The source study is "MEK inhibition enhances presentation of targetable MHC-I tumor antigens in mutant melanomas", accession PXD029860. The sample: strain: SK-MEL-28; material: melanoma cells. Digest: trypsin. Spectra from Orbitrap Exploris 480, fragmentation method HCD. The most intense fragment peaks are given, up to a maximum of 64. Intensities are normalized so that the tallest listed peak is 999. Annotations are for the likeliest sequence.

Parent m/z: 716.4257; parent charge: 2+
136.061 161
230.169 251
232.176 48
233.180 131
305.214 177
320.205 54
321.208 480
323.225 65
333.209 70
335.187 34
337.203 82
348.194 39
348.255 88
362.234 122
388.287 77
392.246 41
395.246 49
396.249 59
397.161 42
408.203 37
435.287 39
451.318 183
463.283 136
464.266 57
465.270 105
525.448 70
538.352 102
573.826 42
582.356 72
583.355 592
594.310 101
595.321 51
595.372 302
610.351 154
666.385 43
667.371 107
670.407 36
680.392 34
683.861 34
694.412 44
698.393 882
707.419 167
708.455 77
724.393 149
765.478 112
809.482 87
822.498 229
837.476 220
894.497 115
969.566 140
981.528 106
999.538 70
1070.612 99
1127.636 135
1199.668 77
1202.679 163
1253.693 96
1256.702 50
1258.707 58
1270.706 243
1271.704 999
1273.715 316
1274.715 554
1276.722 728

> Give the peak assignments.
595.372 (y3), 822.498 (y6), 837.476 (b6), 451.318 (y1), 305.214 (whole tag), 707.419 (parent-18^2+), 610.351 (b3), 724.393 (b5), 969.566 (y7), 463.283 (b2), 362.234 (b1), 894.497 (b7), 765.478 (y5), 667.371 (b4), 981.528 (b8), 538.352 (y2), 1070.612 (y8), 809.482 (a6), 708.455 (y4), 582.356 (a3), 435.287 (a2)

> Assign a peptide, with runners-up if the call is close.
{"(+304.21)-GTFGGLGSK(+304.21)": "confident, 99%"}

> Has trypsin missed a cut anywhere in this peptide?
None present.

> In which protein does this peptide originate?
Neuroblast differentiation-associated protein AHNAK (AHNAK, Q09666), residues 5823 to 5831.

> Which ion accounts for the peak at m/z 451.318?
m/z 451.318 = y1; the last residue (K), charge 1+.

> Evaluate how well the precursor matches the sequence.
Calc. m/z 716.4262, error -0.7 ppm.